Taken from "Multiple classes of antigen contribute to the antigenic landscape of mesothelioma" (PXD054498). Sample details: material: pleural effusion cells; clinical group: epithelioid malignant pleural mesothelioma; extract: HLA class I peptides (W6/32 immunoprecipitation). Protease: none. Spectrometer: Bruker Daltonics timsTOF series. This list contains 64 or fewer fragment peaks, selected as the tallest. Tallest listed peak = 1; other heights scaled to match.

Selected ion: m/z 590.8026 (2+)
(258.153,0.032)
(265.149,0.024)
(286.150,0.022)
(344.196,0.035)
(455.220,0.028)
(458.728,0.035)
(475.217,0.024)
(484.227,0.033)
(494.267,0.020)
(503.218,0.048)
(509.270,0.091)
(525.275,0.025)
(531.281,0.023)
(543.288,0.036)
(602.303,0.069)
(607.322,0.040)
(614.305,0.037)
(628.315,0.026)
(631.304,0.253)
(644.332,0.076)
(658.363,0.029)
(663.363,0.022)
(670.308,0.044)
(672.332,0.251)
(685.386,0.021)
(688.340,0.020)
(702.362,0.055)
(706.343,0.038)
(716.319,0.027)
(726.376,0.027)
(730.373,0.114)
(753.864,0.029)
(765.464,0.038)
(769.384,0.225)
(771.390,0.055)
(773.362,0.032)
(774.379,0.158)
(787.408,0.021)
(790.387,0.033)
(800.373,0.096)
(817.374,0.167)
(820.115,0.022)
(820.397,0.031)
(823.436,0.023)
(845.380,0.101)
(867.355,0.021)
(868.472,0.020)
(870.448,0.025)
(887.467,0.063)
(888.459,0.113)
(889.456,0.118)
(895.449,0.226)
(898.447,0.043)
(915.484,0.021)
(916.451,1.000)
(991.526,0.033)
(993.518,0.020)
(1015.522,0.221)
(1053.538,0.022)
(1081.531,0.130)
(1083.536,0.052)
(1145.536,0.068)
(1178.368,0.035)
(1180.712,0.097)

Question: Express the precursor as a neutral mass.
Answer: The expression (m/z − 1.00728) × 2 evaluates to 1179.591 Da.

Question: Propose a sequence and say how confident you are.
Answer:
1. VWKEEPFVF [99%]

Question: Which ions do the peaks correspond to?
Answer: 265.15: y2 +VF | 509.27: y4 +PF | 895.45: y7 +KEE | 1081.53: y8 +W | 286.15: b2 +VW | 543.29: b4 +KE | 672.33: b5 +E | 769.38: b6 +P | 916.45: b7 +F | 458.73: b7++ | 1015.52: b8 +V | 525.28: b4-H2O | 898.45: b7-H2O | 258.15: a2 | 644.33: a5 | 888.46: a7 | 344.20: internal PFV | 889.46: a7 13C